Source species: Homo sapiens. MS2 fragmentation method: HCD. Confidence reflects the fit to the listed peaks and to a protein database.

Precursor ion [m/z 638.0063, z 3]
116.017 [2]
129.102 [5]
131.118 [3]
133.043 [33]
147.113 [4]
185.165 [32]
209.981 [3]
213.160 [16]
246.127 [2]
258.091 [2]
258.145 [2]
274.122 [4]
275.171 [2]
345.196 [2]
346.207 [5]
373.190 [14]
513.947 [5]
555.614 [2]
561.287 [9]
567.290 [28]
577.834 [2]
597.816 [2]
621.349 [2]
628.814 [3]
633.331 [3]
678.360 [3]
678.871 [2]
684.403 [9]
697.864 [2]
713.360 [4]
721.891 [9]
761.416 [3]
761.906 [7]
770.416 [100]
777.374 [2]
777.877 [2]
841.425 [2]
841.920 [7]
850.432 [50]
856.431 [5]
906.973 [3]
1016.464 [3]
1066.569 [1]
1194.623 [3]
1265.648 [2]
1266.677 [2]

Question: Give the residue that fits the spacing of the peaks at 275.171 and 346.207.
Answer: A difference of 71.036 is observed; it matches alanine (A), residue mass 71.037.

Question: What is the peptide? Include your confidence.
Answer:
1. VLC[Carbamidomethyl]PSNSSQRVPLQAQK, 0.99

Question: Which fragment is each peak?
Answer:
147.113  y1 +K
275.171  y2 +Q
346.207  y3 +A
684.403  y6 +PLQ
577.834  y10++
621.349  y11++ +S
721.891  y13++ +SN
770.416  y14++ +P
513.947  y14+++
850.432  y15++ +C[Carbamidomethyl]
567.290  y15+++
906.973  y16++ +L
213.160  b2 +VL
373.190  b3 +C[Carbamidomethyl]
129.102  y1-H2O
258.145  y2-NH3
761.416  y14-H2O++
761.906  y14-NH3++
841.425  y15-H2O++
841.920  y15-NH3++
185.165  a2
345.196  a3
246.127  int. LC[Carbamidomethyl]-CO
258.091  int. C[Carbamidomethyl]P
274.122  int. LC[Carbamidomethyl]
133.043  Imm-C(cam)